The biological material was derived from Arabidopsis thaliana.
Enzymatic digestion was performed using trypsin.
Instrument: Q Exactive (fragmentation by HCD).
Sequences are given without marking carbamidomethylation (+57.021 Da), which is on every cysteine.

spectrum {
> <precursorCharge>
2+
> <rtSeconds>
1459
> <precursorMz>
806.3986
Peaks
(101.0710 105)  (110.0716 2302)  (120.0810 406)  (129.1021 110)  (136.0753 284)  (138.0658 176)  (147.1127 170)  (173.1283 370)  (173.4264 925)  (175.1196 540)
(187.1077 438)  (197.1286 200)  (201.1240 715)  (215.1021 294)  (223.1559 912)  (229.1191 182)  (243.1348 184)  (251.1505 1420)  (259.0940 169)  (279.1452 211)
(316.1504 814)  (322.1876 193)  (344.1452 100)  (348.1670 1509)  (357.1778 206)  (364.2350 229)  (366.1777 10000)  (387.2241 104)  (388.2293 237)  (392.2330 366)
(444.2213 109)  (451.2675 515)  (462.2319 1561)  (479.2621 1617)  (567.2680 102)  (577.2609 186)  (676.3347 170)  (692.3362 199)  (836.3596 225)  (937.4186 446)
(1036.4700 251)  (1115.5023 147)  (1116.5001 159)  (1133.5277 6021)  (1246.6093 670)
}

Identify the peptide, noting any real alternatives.
DLHLPVTCVDASER
How sure: confident, 99%

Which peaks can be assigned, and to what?
- 175.1196: y1
- 462.2319: y4
- 577.2609: y5
- 676.3347: y6
- 836.3596: y7
- 1036.4700: y9
- 1133.5277: y10
- 567.2680: y10++
- 1246.6093: y11
- 692.3362: y12++
- 229.1191: b2
- 366.1777: b3
- 479.2621: b4
- 444.2213: y4-H2O
- 1116.5001: y10-NH3
- 348.1670: b3-H2O
- 201.1240: a2
- 451.2675: a4
- 187.1077: internal VD-CO
- 197.1286: internal PV
- 215.1021: internal VD
- 223.1559: internal LH-CO
- 251.1505: internal LH
- 364.2350: internal LHL
- 110.0716: immonium H

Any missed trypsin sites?
Zero missed sites.

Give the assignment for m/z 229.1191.
For m/z 229.1191, the assignment is b2: the first 2 residues (DL), charge 1+.

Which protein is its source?
GMP synthase [glutamine-hydrolyzing] (At1g63660, Q9CAD1), residues 280 to 293; number of other genes with the same peptide: 1.

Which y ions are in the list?
y1, y4, y5, y6, y7, y9, y10, y11 and y12.